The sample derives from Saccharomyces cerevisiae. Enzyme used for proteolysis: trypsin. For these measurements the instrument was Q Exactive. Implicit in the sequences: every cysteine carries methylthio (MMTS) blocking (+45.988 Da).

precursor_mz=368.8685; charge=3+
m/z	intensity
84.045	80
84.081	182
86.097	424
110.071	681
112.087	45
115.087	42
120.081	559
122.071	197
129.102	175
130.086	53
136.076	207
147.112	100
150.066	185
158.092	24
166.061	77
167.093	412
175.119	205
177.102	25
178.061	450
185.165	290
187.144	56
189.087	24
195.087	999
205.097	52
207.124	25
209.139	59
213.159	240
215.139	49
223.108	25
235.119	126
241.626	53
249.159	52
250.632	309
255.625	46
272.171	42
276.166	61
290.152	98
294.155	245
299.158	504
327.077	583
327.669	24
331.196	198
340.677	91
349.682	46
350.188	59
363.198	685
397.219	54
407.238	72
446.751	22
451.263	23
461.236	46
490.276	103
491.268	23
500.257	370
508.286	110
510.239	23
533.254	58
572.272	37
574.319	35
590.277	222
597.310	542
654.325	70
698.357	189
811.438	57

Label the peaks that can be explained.
175.119 -> y1 +R | 276.166 -> y2 +T | 363.198 -> y3 +S | 500.257 -> y4 +H | 250.632 -> y4^2+ | 597.310 -> y5 +P | 299.158 -> y5^2+ | 698.357 -> y6 +T | 349.682 -> y6^2+ | 811.438 -> y7 +L | 195.087 -> b2 +GH | 294.155 -> b3 +V | 407.238 -> b4 +L | 508.286 -> b5 +T | 158.092 -> y1-17 | 241.626 -> y4-18^2+ | 290.152 -> y5-18^2+ | 340.677 -> y6-18^2+ | 397.219 -> y7-18^2+ | 446.751 -> y8-18^2+ | 490.276 -> b5-18 | 167.093 -> a2 | 185.165 -> int VL-28 | 187.144 -> int LT-28 | 189.087 -> int ST | 207.124 -> int PH-28 | 213.159 -> int VL | 215.139 -> int LT | 235.119 -> int PH | 451.263 -> int HVLT | 86.097 -> imm. L/I | 110.071 -> imm. H | 112.087 -> imm. R-17

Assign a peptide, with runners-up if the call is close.
GHVLTPHSTR, 0.99